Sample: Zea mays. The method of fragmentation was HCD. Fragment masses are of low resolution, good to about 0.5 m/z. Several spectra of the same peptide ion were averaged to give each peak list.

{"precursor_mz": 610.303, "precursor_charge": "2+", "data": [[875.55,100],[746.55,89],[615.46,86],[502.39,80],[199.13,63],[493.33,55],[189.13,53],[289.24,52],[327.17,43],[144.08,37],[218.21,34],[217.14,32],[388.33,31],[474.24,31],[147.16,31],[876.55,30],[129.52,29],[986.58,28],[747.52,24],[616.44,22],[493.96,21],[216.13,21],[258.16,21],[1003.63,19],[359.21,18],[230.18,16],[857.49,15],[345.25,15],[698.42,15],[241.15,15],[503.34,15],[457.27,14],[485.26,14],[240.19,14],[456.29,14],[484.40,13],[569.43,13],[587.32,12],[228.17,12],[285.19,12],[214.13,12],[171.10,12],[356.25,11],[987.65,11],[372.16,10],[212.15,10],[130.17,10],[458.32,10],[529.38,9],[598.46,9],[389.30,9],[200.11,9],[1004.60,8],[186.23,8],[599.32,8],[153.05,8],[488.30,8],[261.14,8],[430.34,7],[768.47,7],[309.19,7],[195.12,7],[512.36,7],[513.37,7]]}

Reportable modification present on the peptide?
No reportable modification.

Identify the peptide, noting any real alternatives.
DTQEMINVAAK (99%)

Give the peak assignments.
y8: 875.55
y7: 746.55
y6: 615.46
y5: 502.39
b2-H2O: 199.13
a2: 189.13
y3: 289.24
b3-H2O: 327.17
y2: 218.21
b2: 217.14
y4: 388.33
b4: 474.24
y1: 147.16
y8 isotope: 876.55
y9-NH3: 986.58
y7 isotope: 747.52
y6 isotope: 616.44
y9: 1003.63
y8-H2O: 857.49
b3: 345.25
y5 isotope: 503.34
b4-NH3: 457.27
b4-H2O: 456.29
y5-H2O: 484.40
b5-H2O: 587.32
y9-NH3 isotope: 987.65
y1-NH3: 130.17
y6-NH3: 598.46
y4 isotope: 389.30
y9 isotope: 1004.60

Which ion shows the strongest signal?
m/z 875.55 is identified as y8, representing the last 8 residues (EMINVAAK), charge 1+.

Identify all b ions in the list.
b2, b3 and b4.